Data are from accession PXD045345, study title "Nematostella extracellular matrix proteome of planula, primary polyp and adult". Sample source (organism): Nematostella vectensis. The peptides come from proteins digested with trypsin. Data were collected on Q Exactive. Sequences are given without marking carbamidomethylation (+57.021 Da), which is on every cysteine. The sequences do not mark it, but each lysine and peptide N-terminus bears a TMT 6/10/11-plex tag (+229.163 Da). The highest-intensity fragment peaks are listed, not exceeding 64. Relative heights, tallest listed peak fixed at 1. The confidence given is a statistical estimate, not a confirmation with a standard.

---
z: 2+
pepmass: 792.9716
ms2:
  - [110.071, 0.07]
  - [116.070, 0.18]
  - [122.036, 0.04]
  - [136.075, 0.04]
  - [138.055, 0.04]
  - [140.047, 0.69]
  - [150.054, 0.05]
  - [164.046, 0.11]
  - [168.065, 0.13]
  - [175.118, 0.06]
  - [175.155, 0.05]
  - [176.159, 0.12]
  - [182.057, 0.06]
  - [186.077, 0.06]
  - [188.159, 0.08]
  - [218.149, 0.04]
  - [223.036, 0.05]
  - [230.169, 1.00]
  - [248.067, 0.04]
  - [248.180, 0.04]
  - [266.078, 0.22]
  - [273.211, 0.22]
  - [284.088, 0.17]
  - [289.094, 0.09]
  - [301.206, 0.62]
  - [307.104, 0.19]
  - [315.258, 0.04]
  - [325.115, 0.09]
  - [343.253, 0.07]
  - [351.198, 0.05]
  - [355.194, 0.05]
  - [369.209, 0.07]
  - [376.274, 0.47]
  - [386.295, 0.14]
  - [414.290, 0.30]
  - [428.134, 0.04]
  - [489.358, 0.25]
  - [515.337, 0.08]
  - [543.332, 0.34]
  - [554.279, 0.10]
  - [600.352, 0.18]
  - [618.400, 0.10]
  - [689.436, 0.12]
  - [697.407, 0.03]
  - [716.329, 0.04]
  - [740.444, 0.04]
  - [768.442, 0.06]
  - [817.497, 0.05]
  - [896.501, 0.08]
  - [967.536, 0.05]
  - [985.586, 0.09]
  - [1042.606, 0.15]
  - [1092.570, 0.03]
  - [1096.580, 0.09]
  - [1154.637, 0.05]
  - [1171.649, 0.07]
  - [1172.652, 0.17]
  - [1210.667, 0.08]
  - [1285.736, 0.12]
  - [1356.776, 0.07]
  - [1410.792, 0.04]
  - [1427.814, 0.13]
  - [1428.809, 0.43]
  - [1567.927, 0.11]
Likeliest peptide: AIEGPAQAEIK (99%)
Monoisotopic mass: 1583.9289 Da
Protein's organism: Nematostella vectensis
Precursor neutral mass: 1583.929 Da
Cleavage: one end was not made by the enzyme
Order taken from the database: none
Interpreted peaks: 230.17 = cleaved tag; 301.21 = b(1); 376.27 = y(1); 543.33 = b(3); 414.29 = b(2); 489.36 = y(2); 273.21 = a(1); 600.35 = b(4); 1042.61 = y(8); 386.30 = a(2); 689.44 = y(4); 618.40 = y(3); 1096.58 = b(9); 985.59 = y(7); 896.50 = b(7); 515.34 = a(3); 1171.65 = y(9); 768.44 = b(6); 817.50 = y(5); 967.54 = b(8); 740.44 = a(6); 697.41 = b(5)